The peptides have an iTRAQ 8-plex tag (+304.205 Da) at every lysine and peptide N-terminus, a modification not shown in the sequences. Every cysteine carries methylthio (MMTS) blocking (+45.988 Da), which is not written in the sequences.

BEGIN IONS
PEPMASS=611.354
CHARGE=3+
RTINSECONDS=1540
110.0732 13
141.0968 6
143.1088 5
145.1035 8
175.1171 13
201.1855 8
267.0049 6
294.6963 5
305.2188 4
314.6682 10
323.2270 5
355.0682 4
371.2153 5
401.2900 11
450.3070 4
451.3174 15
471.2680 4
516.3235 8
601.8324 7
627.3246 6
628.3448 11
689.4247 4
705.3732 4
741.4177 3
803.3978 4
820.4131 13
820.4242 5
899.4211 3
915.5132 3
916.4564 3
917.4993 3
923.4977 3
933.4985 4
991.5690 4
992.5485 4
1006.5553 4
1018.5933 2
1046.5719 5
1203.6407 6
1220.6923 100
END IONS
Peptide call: HADIVTTTTHK
Conf.: 99%
PTMs: only the fixed ones
Chemical formula: C66[13C]14H134N22[15N]2O24
Matched intensity: 22%
Bond coverage: 7 of 10
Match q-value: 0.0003
Source protein: Serine hydroxymethyltransferase, mitochondrial (SHMT2, P34897)
Location: 270-280
Neutral mass: 1831.040 Da
Order not shown by the fragments: H1-D3
Assigned peaks: 110.0732 imm(H), 294.6963 y2^2+, 314.6682 b3^2+, 371.2153 b4^2+, 451.3174 y1, 471.2680 b6^2+, 628.3448 b3, 689.4247 y3, 741.4177 b4, 992.5485 y6

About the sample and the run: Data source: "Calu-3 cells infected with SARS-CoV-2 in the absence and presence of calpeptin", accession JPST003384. Sample origin: Homo sapiens. Sample details: strain: Calu-3; material: cells. Enzyme used for proteolysis: trypsin. Instrument used: TripleTOF 5600.